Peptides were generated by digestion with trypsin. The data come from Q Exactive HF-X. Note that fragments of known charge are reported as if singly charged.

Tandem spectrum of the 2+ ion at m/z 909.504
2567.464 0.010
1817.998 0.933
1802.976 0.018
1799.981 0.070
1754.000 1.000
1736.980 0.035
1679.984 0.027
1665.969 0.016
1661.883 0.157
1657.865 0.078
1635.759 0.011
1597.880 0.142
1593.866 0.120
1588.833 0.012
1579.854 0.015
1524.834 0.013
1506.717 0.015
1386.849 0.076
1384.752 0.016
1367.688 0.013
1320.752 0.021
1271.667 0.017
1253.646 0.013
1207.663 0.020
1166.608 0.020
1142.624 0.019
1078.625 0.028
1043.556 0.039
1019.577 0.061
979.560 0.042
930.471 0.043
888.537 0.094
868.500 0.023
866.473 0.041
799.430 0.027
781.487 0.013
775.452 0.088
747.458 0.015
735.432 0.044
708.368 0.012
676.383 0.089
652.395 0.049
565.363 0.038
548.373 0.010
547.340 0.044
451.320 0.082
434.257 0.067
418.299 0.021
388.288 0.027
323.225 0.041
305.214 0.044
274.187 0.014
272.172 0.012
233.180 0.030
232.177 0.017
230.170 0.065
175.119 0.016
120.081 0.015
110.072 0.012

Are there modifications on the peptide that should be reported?
Yes. To be listed: a TMTpro tag on the N-terminus, oxidation on M7 and a TMTpro tag on K10.

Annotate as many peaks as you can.
m/z 305.214: intact tag
m/z 434.257: b1
m/z 451.320: y1
m/z 547.340: b2
m/z 565.363: y2
m/z 652.395: y3
m/z 676.383: b3
m/z 735.432: y4-CH4SO
m/z 747.458: a4
m/z 775.452: b4
m/z 799.430: y4
m/z 866.473: y5-CH4SO
m/z 888.537: b5
m/z 930.471: y5
m/z 979.560: y6-CH4SO
m/z 1019.577: b6
m/z 1043.556: y6
m/z 1078.625: y7-CH4SO
m/z 1142.624: y7
m/z 1166.608: b7
m/z 1207.663: y8-CH4SO
m/z 1253.646: b8
m/z 1271.667: y8
m/z 1320.752: y9-CH4SO
m/z 1367.688: b9
m/z 1384.752: y9
m/z 1817.998: precursor

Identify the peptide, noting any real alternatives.
[+304.2071]-ELEVLMM[+15.9949]SNK[+304.2071]
ID confidence: confident

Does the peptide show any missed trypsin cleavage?
Missed cleavages: none.

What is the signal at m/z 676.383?
The signal at m/z 676.383 corresponds to b3, namely the first 3 residues (ELE), charge 1+.

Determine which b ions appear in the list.
b1, b2, b3, b4, b5, b6, b7, b8 and b9.

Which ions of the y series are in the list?
y1, y2, y3, y4, y5, y6, y7, y8 and y9.